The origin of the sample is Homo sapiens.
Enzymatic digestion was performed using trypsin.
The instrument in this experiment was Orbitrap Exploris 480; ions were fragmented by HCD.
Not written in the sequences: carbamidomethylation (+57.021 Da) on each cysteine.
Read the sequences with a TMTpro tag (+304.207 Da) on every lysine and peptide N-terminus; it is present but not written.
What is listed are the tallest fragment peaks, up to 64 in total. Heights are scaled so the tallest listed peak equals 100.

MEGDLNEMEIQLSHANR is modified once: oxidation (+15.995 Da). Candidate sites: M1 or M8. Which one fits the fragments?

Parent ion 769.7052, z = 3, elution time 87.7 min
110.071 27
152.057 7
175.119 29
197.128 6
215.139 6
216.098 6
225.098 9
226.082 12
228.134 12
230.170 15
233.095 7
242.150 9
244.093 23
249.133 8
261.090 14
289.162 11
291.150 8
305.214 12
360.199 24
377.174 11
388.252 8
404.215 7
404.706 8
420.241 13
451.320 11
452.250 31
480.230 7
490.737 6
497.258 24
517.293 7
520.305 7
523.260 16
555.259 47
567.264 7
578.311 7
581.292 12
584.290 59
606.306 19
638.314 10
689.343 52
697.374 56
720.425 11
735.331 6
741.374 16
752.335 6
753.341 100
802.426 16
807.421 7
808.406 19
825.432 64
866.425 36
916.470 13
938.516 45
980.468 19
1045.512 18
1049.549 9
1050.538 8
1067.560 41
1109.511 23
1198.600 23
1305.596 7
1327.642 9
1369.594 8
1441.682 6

The peptide is M(ox)EGDLNEMEIQLSHANR; the site is M1. ion(s): b1 at 452.250, b4 at 753.341 and b5 at 866.425 | fits: M1 | does not fit: M8.

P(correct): 0.99
Matched peaks: 175.119 y1; 289.162 y2; 360.199 y3; 497.258 y4; 249.133 y4^2+; 584.290 y5; 697.374 y6; 825.432 y7; 938.516 y8; 1067.560 y9; 1198.600 y10; 1327.642 y11; 1441.682 y12; 452.250 b1; 581.292 b2; 638.314 b3; 753.341 b4; 866.425 b5; 980.468 b6; 1109.511 b7; 1369.594 b9; 480.230 y4-NH3; 567.264 y5-NH3; 807.421 y7-H2O; 808.406 y7-NH3; 404.215 y7-H2O^2+; 404.706 y7-NH3^2+; 1049.549 y9-H2O; 1050.538 y9-NH3; 517.293 b2-CH4SO; 689.343 b4-CH4SO; 735.331 b4-H2O; 802.426 b5-CH4SO; 916.470 b6-CH4SO; 1045.512 b7-CH4SO; 1305.596 b9-CH4SO; 216.098 int. NE-CO; 225.098 int. SH; 226.082 int. NE-H2O; 228.134 int. LN; 233.095 int. EM-CO; 242.150 int. IQ; 244.093 int. NE; 261.090 int. EM; 110.071 immonium H; 305.214 tag ion